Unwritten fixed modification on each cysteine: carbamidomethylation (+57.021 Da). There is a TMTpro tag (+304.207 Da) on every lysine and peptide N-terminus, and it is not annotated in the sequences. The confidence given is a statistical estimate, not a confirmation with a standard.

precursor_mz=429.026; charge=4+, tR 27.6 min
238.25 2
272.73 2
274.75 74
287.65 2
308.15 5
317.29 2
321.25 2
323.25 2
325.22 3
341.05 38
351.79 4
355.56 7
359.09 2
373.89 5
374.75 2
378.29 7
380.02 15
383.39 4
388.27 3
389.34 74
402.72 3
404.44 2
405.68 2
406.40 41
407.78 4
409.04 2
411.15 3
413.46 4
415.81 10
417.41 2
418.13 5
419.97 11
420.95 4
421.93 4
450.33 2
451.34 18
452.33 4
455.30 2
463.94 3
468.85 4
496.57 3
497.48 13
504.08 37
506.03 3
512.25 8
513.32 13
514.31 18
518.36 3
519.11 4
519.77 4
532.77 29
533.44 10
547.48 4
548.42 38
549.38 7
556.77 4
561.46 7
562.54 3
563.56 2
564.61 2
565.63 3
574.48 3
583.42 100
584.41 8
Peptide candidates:
#1 KAAGGATPK 98%
Monoisotopic mass: 1712.0766 Da
Intensity explained: 50%
Backbone bonds with an ion: 5 of 8
Protein match: Histone H1.2 (H1-2, P16403)
Position in protein: 140-148
Taxon: Homo sapiens
Order taken from the database: K1-G4
Fragment assignments: b7++ at 583.42; y5++ at 389.34; y2++ at 274.75; y2 at 548.42; b6++ at 532.77; y1 at 451.34; b5++ at 497.48; y2 13C at 549.38; y1 13C at 452.33

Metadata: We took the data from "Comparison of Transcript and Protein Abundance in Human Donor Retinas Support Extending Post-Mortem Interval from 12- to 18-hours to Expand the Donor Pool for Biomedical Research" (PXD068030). The analysed material came from Homo sapiens. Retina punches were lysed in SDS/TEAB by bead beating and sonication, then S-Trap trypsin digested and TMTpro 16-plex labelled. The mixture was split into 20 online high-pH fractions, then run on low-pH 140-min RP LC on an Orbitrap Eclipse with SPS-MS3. Conditions of this sample: material: retina (macular punch inferior to fovea); mixed in multiplex: post-mortem interval 12 h and 18 h, 7 donors; fraction: high pH fraction 25% acetonitrile. The digesting enzyme was trypsin. The measurements used Orbitrap Eclipse as the mass spectrometer and CID for fragmentation. Low-resolution MS/MS; allow 0.5 m/z on fragment masses.